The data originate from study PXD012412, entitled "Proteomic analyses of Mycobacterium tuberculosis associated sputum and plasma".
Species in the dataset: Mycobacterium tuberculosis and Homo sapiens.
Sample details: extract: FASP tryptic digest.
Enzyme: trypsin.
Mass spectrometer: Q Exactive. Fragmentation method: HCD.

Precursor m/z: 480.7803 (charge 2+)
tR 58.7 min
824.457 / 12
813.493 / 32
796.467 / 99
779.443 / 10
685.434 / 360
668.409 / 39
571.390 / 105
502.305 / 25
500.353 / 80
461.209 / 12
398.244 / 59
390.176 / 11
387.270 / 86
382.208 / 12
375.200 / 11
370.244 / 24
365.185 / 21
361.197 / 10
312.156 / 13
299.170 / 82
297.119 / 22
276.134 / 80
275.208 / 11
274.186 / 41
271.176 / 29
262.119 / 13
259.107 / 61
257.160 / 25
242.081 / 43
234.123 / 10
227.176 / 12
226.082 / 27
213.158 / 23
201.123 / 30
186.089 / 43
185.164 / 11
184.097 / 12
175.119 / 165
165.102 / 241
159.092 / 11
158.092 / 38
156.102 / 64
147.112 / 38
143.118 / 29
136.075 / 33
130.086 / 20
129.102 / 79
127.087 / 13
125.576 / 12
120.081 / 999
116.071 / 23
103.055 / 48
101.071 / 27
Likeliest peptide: FQNALIVR, 45%; or FQNALLVR, 45%
These differ only by I and L, which have the same mass.
Observed mass: 959.546 Da
Peak annotations for the leading candidate:
101.071,imm Q
120.081,imm F
158.092,y1-NH3
175.119,y1
185.164,int(IV-CO)
186.089,int(NA)
213.158,int(IV)
227.176,int(LI)
257.160,y2-NH3
259.107,b2-NH3
274.186,y2
276.134,b2
299.170,int(NAL)
370.244,y3-NH3
387.270,y3
390.176,b3
461.209,b4
500.353,y4
571.390,y5
668.409,y6-NH3
685.434,y6
796.467,y7-NH3
813.493,y7